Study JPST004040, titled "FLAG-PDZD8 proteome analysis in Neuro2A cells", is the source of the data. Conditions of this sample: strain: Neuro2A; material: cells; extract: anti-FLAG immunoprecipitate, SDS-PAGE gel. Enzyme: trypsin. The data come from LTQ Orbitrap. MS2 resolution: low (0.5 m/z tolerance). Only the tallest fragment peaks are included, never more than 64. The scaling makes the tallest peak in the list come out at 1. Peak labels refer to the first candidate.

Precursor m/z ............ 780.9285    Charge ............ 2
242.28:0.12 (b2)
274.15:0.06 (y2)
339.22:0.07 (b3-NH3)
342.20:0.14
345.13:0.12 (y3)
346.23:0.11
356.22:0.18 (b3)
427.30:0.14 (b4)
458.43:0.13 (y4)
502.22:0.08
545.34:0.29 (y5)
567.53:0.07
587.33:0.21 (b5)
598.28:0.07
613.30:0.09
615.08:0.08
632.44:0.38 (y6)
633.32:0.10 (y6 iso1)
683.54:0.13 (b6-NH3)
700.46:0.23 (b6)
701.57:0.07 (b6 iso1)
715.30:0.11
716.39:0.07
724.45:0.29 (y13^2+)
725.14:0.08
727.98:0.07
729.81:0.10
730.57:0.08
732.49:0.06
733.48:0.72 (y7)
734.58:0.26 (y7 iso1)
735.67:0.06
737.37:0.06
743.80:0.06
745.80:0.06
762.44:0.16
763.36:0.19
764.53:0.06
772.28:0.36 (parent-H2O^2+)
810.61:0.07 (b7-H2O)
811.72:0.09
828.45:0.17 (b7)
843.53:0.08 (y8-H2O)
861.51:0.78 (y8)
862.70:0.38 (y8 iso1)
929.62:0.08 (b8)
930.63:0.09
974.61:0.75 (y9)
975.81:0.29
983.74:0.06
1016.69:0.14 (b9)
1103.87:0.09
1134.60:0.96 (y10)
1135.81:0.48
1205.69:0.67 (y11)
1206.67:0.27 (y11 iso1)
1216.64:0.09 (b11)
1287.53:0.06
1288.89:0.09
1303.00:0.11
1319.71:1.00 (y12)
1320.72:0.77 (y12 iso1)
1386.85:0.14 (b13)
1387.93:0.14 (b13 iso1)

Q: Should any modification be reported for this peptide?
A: The answer is yes: carbamidomethylation on C5.

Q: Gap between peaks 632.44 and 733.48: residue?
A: Difference 101.04, in line with threonine (T) (residue mass 101.05).

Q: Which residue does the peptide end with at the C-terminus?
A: That is arginine (R).

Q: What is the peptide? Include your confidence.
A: IKNAC[+57.0215]LQTSSLAVR
Probability: 0.99

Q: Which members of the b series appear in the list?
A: b2, b3, b4, b5, b6, b7, b8, b9, b11 and b13.

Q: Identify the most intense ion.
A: m/z 1319.71 is identified as y12, representing the last 12 residues (NACLQTSSLAVR), charge 1+.

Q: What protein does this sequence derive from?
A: SCY1-like protein 2 (Scyl2, Q8CFE4), residues 492 to 505.